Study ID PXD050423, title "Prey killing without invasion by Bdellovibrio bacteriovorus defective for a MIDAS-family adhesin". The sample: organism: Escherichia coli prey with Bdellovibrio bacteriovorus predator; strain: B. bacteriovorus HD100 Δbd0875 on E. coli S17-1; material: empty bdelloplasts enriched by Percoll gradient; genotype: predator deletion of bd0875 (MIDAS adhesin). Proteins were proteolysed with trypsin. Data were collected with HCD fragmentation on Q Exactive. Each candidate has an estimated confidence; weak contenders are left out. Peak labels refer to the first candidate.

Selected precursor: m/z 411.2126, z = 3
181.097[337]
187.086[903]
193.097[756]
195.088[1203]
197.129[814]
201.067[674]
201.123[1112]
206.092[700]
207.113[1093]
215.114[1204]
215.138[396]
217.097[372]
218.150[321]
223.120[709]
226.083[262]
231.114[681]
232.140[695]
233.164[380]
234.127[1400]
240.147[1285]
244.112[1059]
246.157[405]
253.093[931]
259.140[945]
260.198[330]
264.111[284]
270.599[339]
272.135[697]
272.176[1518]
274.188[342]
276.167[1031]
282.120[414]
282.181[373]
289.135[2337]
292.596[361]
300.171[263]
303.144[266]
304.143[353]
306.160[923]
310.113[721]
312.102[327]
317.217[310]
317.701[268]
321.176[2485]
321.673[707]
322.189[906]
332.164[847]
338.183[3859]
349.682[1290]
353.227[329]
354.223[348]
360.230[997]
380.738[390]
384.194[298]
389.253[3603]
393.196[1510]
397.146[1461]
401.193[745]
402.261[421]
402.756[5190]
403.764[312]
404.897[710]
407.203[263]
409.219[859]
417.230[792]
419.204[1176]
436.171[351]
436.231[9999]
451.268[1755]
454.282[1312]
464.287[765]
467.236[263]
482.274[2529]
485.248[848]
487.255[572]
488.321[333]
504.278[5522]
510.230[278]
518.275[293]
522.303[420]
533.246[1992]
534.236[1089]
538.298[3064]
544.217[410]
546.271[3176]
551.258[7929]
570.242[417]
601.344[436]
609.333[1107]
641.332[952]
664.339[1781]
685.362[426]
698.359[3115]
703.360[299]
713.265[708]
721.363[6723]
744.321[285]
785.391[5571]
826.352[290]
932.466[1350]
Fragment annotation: {"y2+ +TR": 276.167, "y3+ +I": 389.253, "y4+ +D": 504.278, "y5+ +H": 641.332, "y5++": 321.176, "y6+ +G": 698.359, "y6++": 349.682, "y7+ +S": 785.391, "y7++": 393.196, "y8+ +F": 932.466, "b2+ +IW": 300.171, "y2-NH3+": 259.140, "y4-NH3+": 487.255, "y7-H2O++": 384.194, "y9-NH3++": 551.258, "a2+": 272.176, "int. SGH-H2O": 264.111, "int. SGH": 282.120, "int. GHD": 310.113, "int. SGHD": 397.146}
Candidate: IWFSGHDITR
Certainty: 0.99
Calculated mass: 1230.6146 Da; Precursor mass error: +1.1 ppm; Matched intensity: 32%; Backbone bonds with an ion: 7 of 9; Observed mass: 1230.616 Da; Order taken from the database: I1-W2, T9-R10